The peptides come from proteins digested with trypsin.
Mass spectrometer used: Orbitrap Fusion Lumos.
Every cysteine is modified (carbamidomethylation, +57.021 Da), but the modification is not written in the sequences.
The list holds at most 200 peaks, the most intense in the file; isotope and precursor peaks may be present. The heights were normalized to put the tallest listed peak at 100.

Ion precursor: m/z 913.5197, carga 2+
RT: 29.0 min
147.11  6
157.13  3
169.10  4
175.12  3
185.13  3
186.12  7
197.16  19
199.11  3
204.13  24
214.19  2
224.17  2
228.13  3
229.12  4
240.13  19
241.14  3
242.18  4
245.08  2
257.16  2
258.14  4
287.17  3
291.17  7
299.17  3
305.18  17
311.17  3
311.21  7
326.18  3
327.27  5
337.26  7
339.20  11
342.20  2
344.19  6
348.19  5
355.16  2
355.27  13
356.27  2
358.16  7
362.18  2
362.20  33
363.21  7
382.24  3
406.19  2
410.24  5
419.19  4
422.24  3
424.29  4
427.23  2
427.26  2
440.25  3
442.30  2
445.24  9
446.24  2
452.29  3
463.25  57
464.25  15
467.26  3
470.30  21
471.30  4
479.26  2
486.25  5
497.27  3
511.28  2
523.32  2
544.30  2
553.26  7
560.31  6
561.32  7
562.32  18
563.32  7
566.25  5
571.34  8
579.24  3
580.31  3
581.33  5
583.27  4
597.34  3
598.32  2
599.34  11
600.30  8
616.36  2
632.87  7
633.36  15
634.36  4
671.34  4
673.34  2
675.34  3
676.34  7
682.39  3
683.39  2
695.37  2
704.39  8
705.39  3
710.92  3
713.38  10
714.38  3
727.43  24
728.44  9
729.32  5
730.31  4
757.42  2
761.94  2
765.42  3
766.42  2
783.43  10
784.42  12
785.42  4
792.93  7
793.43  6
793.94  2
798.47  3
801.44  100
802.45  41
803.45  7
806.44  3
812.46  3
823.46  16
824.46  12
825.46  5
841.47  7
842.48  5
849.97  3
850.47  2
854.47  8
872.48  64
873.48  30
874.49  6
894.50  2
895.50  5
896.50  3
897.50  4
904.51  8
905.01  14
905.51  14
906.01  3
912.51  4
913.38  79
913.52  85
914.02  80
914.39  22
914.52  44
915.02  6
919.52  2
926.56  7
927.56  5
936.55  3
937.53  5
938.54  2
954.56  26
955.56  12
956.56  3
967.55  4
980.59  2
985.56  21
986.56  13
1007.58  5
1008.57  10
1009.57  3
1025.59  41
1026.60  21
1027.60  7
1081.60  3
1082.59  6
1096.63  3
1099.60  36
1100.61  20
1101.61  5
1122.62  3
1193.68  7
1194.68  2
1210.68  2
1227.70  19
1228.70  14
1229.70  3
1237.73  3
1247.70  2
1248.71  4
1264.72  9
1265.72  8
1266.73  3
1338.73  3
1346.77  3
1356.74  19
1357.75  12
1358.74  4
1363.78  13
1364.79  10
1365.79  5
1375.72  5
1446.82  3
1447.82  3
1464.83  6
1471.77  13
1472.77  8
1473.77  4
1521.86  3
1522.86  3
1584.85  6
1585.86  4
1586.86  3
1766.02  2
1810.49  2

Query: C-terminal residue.
Lysine, i.e. K.

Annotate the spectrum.
147.11 y1 +K, 204.13 y2 +G, 305.18 y3 +T, 362.20 y4 +G, 463.25 y5 +T, 562.32 y6 +V, 633.36 y7 +A, 704.39 y8 +A, 801.44 y9 +P, 872.48 y10 +A, 985.56 y11 +I, 1099.60 y12 +N, 1227.70 y13 +K, 1356.74 y14 +E, 1471.77 y15 +D, 1584.85 y16 +L, 792.93 y16 2+, 242.18 b2 +KI, 355.27 b3 +L, 470.30 b4 +D, 599.34 b5 +E, 727.43 b6 +K, 841.47 b7 +N, 954.56 b8 +I, 1025.59 b9 +A, 1193.68 b11 +PA, 597.34 b11 2+, 1264.72 b12 +A, 632.87 b12 2+, 1363.78 b13 +V, 682.39 b13 2+, 1464.83 b14 +T, 1521.86 b15 +G, 186.12 y2-H2O, 287.17 y3-H2O, 344.19 y4-H2O, 445.24 y5-H2O, 544.30 y6-H2O, 783.43 y9-H2O, 784.42 y9-NH3, 854.47 y10-H2O, 967.55 y11-H2O, 1081.60 y12-H2O, 1210.68 y13-NH3, 1338.73 y14-H2O, 224.17 b2-H2O, 337.26 b3-H2O, 452.29 b4-H2O, 581.33 b5-H2O, 823.46 b7-H2O, 936.55 b8-H2O, 937.53 b8-NH3, 1007.58 b9-H2O, 1008.57 b9-NH3, 1247.70 b12-NH3, 1346.77 b13-NH3, 1446.82 b14-H2O, 1447.82 b14-NH3, 214.19 a2, 327.27 a3, 442.30 a4, 571.34 a5, 926.56 a8, 904.51 prec-H2O 2+, 905.01 prec-NH3 2+, 913.52 prec 2+, 157.13 IA-CO internal, 169.10 AP internal, 185.13 IA internal, 228.13 NI internal, 229.12 LD internal, 240.13 APA internal, 245.08 DE internal, 258.14 EK internal, 299.17 NIA internal, 311.17 APAA internal, 339.20 PAAV internal, 342.20 ILD internal, 358.16 LDE internal, 427.26 KNIA internal, 440.25 PAAVT internal, 486.25 LDEK internal, 497.27 PAAVTG internal, 241.14 APA internal isotope, 356.27 b3 isotope, 363.21 y4 isotope, 446.24 y5-H2O isotope, 464.25 y5 isotope, 471.30 b4 isotope, 563.32 y6 isotope, 634.36 y7 isotope, 705.39 y8 isotope, 728.44 b6 isotope, 785.42 y9-NH3 isotope, 793.43 y16 2+ isotope, 793.94 y16 2+ 2nd isotope, 802.45 y9 isotope, 803.45 y9 2nd isotope, 842.48 b7 isotope, 873.48 y10 isotope, 874.49 y10 2nd isotope, 905.51 prec-NH3 2+ isotope, 906.01 prec-NH3 2+ 2nd isotope, 914.02 prec 2+ isotope, 914.52 prec 2+ 2nd isotope, 915.02 prec 2+ 3rd isotope, 927.56 a8 isotope, 938.54 b8-NH3 isotope, 955.56 b8 isotope, 956.56 b8 2nd isotope, 986.56 y11 isotope, 1009.57 b9-NH3 isotope, 1026.60 b9 isotope, 1027.60 b9 2nd isotope, 1100.61 y12 isotope, 1101.61 y12 2nd isotope, 1194.68 b11 isotope, 1228.70 y13 isotope, 1229.70 y13 2nd isotope, 1265.72 b12 isotope, 1266.73 b12 2nd isotope, 1357.75 y14 isotope, 1358.74 y14 2nd isotope, 1364.79 b13 isotope, 1365.79 b13 2nd isotope, 1472.77 y15 isotope, 1473.77 y15 2nd isotope, 1522.86 b15 isotope, 1585.86 y16 isotope, 1586.86 y16 2nd isotope

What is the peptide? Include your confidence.
KILDEKNIAPAAVTGTGK, probability 99%

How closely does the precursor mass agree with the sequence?
Expected m/z 913.5227; deviation -3.3 ppm.

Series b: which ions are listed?
b2, b3, b4, b5, b6, b7, b8, b9, b11, b12, b13, b14 and b15.

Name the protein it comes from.
Dihydrolipoyllysine-residue succinyltransferase component of 2-oxoglutarate dehydrogenase complex (Fjoh_1255, A5FKI1), residues 134 to 151.